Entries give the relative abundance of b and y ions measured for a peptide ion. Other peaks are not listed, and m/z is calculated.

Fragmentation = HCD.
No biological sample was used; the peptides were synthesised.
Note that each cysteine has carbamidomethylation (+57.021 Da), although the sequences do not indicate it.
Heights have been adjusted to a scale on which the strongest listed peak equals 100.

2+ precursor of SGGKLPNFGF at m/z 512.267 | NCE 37
x=145.061 y=19 [b2]
x=166.086 y=100 [y1]
x=202.082 y=4 [b3]
x=223.108 y=54 [y2]
x=270.661 y=4 [b6^2]
x=327.682 y=7 [b7^2]
x=330.177 y=21 [b4]
x=370.176 y=5 [y3]
x=443.261 y=44 [b5]
x=540.314 y=3 [b6]
x=581.272 y=8 [y5]
x=654.357 y=21 [b7]
x=694.356 y=2 [y6]
x=801.425 y=2 [b8]
x=858.447 y=2 [b9]
x=879.472 y=1 [y8]

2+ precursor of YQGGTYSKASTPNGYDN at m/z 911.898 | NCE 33
x=133.061 y=14 [y1]
x=248.088 y=38 [y2]
x=292.129 y=80 [b2]
x=349.151 y=13 [b3]
x=411.151 y=8 [y3]
x=679.268 y=100 [y6]
x=780.316 y=15 [y7]
x=956.447 y=19 [b9]
x=1043.479 y=15 [b10]
x=1066.480 y=7 [y10]
x=1144.527 y=32 [b11]
x=1153.512 y=11 [y11]
x=1531.666 y=17 [y15]

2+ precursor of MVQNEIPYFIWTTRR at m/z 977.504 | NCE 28
x=175.119 y=60 [y1]
x=231.116 y=13 [b2]
x=359.175 y=23 [b3]
x=432.268 y=8 [y3]
x=473.218 y=10 [b4]
x=602.260 y=100 [b5]
x=620.335 y=56 [y9^2]
x=676.877 y=100 [y10^2]
x=715.344 y=39 [b6]
x=719.395 y=23 [y5]
x=798.420 y=11 [y12^2]
x=862.449 y=29 [y13^2]
x=1239.663 y=79 [y9]
x=1352.747 y=19 [y10]
x=1779.889 y=21 [b14]

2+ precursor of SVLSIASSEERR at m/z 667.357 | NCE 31
x=175.119 y=68 [y1]
x=187.108 y=100 [b2]
x=300.192 y=37 [b3]
x=331.220 y=69 [y2]
x=382.188 y=5 [y6^2]
x=387.224 y=33 [b4]
x=417.707 y=9 [y7^2]
x=460.263 y=22 [y3]
x=474.249 y=15 [y8^2]
x=500.308 y=3 [b5]
x=517.765 y=30 [y9^2]
x=571.345 y=7 [b6]
x=574.307 y=76 [y10^2]
x=623.841 y=9 [y11^2]
x=676.337 y=14 [y5]
x=763.369 y=26 [y6]
x=834.406 y=40 [y7]
x=947.490 y=13 [y8]
x=1003.494 y=4 [b10]
x=1034.522 y=22 [y9]
x=1147.607 y=11 [y10]
x=1159.595 y=17 [b11]

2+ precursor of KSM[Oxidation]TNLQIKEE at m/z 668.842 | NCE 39
x=148.060 y=39 [y1]
x=216.134 y=6 [b2]
x=277.103 y=11 [y2]
x=289.634 y=11 [b5^2]
x=346.176 y=17 [b6^2]
x=405.198 y=100 [y3]
x=518.282 y=17 [y4]
x=578.260 y=44 [b5]
x=595.316 y=11 [b10^2]
x=646.341 y=11 [y5]
x=691.344 y=44 [b6]
x=819.403 y=39 [b7]
x=932.487 y=17 [b8]